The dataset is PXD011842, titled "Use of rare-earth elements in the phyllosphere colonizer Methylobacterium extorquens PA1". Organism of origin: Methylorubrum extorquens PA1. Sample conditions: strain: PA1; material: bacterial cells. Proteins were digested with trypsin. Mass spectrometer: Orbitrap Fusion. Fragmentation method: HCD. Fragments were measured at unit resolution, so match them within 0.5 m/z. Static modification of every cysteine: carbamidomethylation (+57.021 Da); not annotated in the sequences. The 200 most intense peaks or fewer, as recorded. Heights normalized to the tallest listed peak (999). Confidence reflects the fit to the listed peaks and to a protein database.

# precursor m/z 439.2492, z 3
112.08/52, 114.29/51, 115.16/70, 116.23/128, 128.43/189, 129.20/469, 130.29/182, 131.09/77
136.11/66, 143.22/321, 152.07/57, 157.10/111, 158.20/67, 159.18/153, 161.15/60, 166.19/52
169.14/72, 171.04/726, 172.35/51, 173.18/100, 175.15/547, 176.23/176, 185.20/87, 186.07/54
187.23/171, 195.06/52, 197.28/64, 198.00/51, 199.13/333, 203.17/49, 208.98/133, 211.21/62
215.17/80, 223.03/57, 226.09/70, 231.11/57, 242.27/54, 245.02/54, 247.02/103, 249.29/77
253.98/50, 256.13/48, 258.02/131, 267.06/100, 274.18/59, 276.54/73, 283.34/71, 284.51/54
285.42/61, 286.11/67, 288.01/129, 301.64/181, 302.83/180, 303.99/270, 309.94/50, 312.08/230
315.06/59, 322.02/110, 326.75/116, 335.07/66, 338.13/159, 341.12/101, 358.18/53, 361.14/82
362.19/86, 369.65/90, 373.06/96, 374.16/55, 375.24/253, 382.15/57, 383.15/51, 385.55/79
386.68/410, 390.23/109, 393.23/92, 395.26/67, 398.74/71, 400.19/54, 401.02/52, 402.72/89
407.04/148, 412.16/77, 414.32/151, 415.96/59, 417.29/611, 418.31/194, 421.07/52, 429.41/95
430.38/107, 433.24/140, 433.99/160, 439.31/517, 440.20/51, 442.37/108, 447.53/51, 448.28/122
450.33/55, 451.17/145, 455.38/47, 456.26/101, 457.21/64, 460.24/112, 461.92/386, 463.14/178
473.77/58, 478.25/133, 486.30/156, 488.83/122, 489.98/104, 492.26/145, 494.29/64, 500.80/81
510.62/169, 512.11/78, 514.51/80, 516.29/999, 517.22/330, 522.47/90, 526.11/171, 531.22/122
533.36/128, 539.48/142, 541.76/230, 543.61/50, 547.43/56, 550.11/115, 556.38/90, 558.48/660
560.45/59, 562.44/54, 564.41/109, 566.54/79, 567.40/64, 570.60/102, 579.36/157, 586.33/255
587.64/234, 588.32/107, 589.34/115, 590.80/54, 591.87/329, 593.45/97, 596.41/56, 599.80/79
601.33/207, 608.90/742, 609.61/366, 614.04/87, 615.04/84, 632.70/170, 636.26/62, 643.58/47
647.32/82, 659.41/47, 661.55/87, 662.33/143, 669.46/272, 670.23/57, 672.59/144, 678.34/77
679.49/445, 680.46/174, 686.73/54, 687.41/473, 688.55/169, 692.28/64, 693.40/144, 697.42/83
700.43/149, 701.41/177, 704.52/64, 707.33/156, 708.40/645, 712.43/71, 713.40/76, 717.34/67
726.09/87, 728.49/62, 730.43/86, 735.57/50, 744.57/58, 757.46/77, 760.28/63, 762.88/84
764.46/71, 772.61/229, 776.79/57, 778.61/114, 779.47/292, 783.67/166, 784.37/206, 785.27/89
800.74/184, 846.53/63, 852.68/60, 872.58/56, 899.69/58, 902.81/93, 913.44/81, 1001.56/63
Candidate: VTGRGDTIVIER, almost certain, 99%
Modified residues: none
Calculated monoisotopic mass: 1314.7256 Da
Error: +0.2 ppm
Matched intensity: 20%
Cleavages seen: 8 of 11
Order taken from the database: G3-R4, G5-D6, I10-E11
Fragment annotation: 157.10 (y1-H2O+), 173.18 (a2+), 175.15 (y1+), 414.32 (b4+), 417.29 (y3+), 418.31 (y3+ iso1), 516.29 (y4+), 517.22 (y4+ iso1), 558.48 (y10++), 586.33 (b6+), 608.90 (y11++), 687.41 (b7+), 688.55 (b7+ iso1), 730.43 (y6+)